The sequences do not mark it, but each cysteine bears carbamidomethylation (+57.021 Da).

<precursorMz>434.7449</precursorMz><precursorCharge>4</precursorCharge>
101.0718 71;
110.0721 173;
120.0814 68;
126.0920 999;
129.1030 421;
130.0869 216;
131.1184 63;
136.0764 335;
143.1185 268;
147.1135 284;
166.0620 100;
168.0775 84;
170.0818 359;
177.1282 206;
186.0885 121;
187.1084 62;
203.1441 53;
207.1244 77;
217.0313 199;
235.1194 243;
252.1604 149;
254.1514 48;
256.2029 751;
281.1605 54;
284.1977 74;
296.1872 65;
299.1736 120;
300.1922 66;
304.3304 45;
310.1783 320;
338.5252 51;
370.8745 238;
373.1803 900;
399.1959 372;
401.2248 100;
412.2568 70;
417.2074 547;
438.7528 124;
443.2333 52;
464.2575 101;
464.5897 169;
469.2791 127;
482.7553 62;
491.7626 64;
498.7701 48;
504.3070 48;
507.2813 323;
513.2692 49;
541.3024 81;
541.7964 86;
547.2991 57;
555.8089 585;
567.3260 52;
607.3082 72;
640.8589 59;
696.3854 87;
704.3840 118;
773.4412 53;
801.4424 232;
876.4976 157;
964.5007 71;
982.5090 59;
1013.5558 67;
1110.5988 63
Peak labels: 147.1135 y1 +K, 310.1783 y2 +Y, 607.3082 y5 +PAE, 876.4976 y7 +LR, 438.7528 y7^2, 1013.5558 y8 +H, 507.2813 y8^2, 338.5252 y8^3, 555.8089 y9^2 +P, 370.8745 y9^3, 640.8589 y11^2 +GI, 513.2692 b4, 129.1030 y1-H2O, 130.0869 y1-NH3, 498.7701 y8-NH3^2, 547.2991 y9-NH3^2, 187.1084 a1, 300.1922 a2, 299.1736 int(IQG), 412.2568 int(IQGI), 504.3070 int(PHLR), 101.0718 immonium Q, 110.0721 immonium H, 136.0764 immonium Y
Likeliest peptide: K(+86.00)IQGIPHLRPAEYK (99%)
Modified residues: malonylation on K1
Monoisotopic mass: 1734.9417 Da
Bond coverage: 8 of 13

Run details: This one is from Zea mays. Conditions of this sample: strain: Qingnong-11; material: young leaves; time: four-leaf stage; setting: greenhouse, 25 °C; extract: anti-malonyllysine antibody enrichment of tryptic peptides. Digestion protease: trypsin. The instrument was Q Exactive Plus, and the fragmentation method was HCD.